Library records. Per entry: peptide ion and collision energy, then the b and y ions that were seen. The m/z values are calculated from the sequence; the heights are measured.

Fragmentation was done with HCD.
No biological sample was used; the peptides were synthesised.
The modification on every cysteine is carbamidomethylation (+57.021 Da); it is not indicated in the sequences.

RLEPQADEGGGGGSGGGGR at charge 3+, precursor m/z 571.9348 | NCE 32
m_z=175.119 | I=40 | id=y1
m_z=232.140 | I=30 | id=y2
m_z=245.622 | I=60 | id=y6^2
m_z=248.648 | I=20 | id=b4^2
m_z=270.192 | I=90 | id=b2
m_z=274.133 | I=40 | id=y7^2
m_z=289.162 | I=70 | id=y3
m_z=302.644 | I=20 | id=y8^2
m_z=312.677 | I=160 | id=b5^2
m_z=331.154 | I=70 | id=y9^2
m_z=346.183 | I=180 | id=y4
m_z=348.195 | I=50 | id=b6^2
m_z=359.665 | I=70 | id=y10^2
m_z=388.176 | I=70 | id=y11^2
m_z=399.235 | I=1000 | id=b3
m_z=403.205 | I=700 | id=y5
m_z=405.709 | I=60 | id=b7^2
m_z=470.230 | I=70 | id=b8^2
m_z=490.237 | I=410 | id=y6
m_z=496.288 | I=70 | id=b4
m_z=498.741 | I=100 | id=b9^2
m_z=527.252 | I=100 | id=b10^2
m_z=547.258 | I=530 | id=y7
m_z=555.762 | I=60 | id=b11^2
m_z=584.273 | I=30 | id=b12^2
m_z=604.280 | I=550 | id=y8
m_z=624.346 | I=660 | id=b5
m_z=658.285 | I=80 | id=y16^2
m_z=661.301 | I=520 | id=y9
m_z=695.383 | I=380 | id=b6
m_z=718.323 | I=490 | id=y10
m_z=775.344 | I=850 | id=y11
m_z=810.410 | I=650 | id=b7
m_z=904.387 | I=170 | id=y12
m_z=939.453 | I=290 | id=b8
m_z=996.474 | I=180 | id=b9
m_z=1019.414 | I=100 | id=y13
m_z=1053.496 | I=120 | id=b10
m_z=1090.451 | I=60 | id=y14
m_z=1110.517 | I=70 | id=b11
m_z=1167.539 | I=20 | id=b12
m_z=1224.560 | I=20 | id=b13

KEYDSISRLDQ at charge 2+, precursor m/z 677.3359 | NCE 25
m_z=147.076 | I=80 | id=y1
m_z=258.145 | I=90 | id=b2
m_z=262.103 | I=50 | id=y2
m_z=375.187 | I=30 | id=y3
m_z=421.208 | I=90 | id=b3
m_z=531.289 | I=40 | id=y4
m_z=536.235 | I=300 | id=b4
m_z=546.788 | I=60 | id=b9^2
m_z=604.301 | I=1000 | id=b10^2
m_z=618.321 | I=260 | id=y5
m_z=731.405 | I=100 | id=y6
m_z=736.351 | I=110 | id=b6
m_z=818.437 | I=430 | id=y7
m_z=933.464 | I=210 | id=y8
m_z=979.484 | I=40 | id=b8
m_z=1092.568 | I=70 | id=b9
m_z=1096.527 | I=720 | id=y9
m_z=1207.595 | I=80 | id=b10
m_z=1225.570 | I=520 | id=y10

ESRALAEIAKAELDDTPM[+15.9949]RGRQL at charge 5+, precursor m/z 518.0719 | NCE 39
m_z=132.102 | I=400 | id=y1
m_z=217.082 | I=125 | id=b2
m_z=260.160 | I=75 | id=y2
m_z=279.156 | I=50 | id=b5^2
m_z=373.183 | I=475 | id=b3
m_z=388.713 | I=50 | id=y6^2
m_z=437.240 | I=425 | id=y7^2
m_z=444.220 | I=575 | id=b4
m_z=473.283 | I=300 | id=y4
m_z=487.764 | I=900 | id=y8^2
m_z=545.277 | I=500 | id=y9^2
m_z=549.282 | I=200 | id=y14^3
m_z=557.304 | I=825 | id=b5
m_z=572.961 | I=75 | id=y15^3
m_z=602.791 | I=425 | id=y10^2
m_z=628.341 | I=1000 | id=b6
m_z=659.333 | I=200 | id=y11^2
m_z=705.356 | I=75 | id=b19^3
m_z=723.854 | I=300 | id=y12^2
m_z=724.364 | I=225 | id=b20^3
m_z=757.384 | I=450 | id=b7
m_z=759.372 | I=775 | id=y13^2
m_z=823.420 | I=200 | id=y14^2
m_z=858.939 | I=100 | id=y15^2
m_z=941.505 | I=150 | id=b9

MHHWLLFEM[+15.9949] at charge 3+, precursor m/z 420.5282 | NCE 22
m_z=166.053 | I=900 | id=y1
m_z=269.107 | I=80 | id=b2
m_z=295.096 | I=60 | id=y2
m_z=296.626 | I=50 | id=b4^2
m_z=353.168 | I=270 | id=b5^2
m_z=406.166 | I=240 | id=b3
m_z=409.710 | I=360 | id=b6^2
m_z=442.164 | I=60 | id=y3
m_z=483.244 | I=1000 | id=b7^2
m_z=547.766 | I=850 | id=b8^2
m_z=555.248 | I=50 | id=y4
m_z=592.245 | I=140 | id=b4
m_z=705.329 | I=210 | id=b5
m_z=818.413 | I=420 | id=b6
m_z=965.481 | I=120 | id=b7

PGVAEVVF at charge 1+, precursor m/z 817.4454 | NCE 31
m_z=155.081 | I=260 | id=b2
m_z=166.086 | I=20 | id=y1
m_z=254.150 | I=600 | id=b3
m_z=265.155 | I=40 | id=y2
m_z=325.187 | I=430 | id=b4
m_z=454.230 | I=1000 | id=b5
m_z=553.298 | I=780 | id=b6
m_z=652.366 | I=200 | id=b7

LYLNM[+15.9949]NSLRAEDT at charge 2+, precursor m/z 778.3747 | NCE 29
m_z=120.066 | I=70 | id=y1
m_z=235.092 | I=140 | id=y2
m_z=277.155 | I=1000 | id=b2
m_z=364.135 | I=20 | id=y3
m_z=390.239 | I=90 | id=b3
m_z=435.172 | I=30 | id=y4
m_z=504.282 | I=40 | id=b4
m_z=526.737 | I=30 | id=y9^2
m_z=561.292 | I=20 | id=b9^2
m_z=583.759 | I=40 | id=y10^2
m_z=591.273 | I=260 | id=y5
m_z=596.811 | I=20 | id=b10^2
m_z=640.301 | I=90 | id=y11^2
m_z=651.317 | I=30 | id=b5
m_z=661.332 | I=40 | id=b11^2
m_z=704.357 | I=130 | id=y6
m_z=718.846 | I=50 | id=b12^2
m_z=721.833 | I=30 | id=y12^2
m_z=791.389 | I=180 | id=y7
m_z=905.432 | I=250 | id=y8
m_z=1052.468 | I=140 | id=y9
m_z=1121.577 | I=40 | id=b9
m_z=1166.511 | I=330 | id=y10
m_z=1192.614 | I=20 | id=b10
m_z=1279.595 | I=200 | id=y11
m_z=1321.657 | I=20 | id=b11
m_z=1442.658 | I=20 | id=y12

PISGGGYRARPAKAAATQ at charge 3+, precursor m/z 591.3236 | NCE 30
m_z=147.076 | I=460 | id=y1
m_z=211.144 | I=170 | id=b2
m_z=248.124 | I=190 | id=y2
m_z=298.176 | I=30 | id=b3
m_z=319.161 | I=10 | id=y3
m_z=355.198 | I=10 | id=b4
m_z=508.275 | I=40 | id=b10^2
m_z=656.368 | I=20 | id=b13^2
m_z=660.367 | I=10 | id=y7
m_z=691.886 | I=20 | id=b14^2
m_z=709.387 | I=60 | id=y14^2
m_z=727.405 | I=110 | id=b15^2
m_z=737.897 | I=80 | id=y15^2
m_z=757.420 | I=20 | id=y8
m_z=762.923 | I=400 | id=b16^2
m_z=781.413 | I=1000 | id=y16^2
m_z=813.447 | I=330 | id=b17^2
m_z=837.955 | I=260 | id=y17^2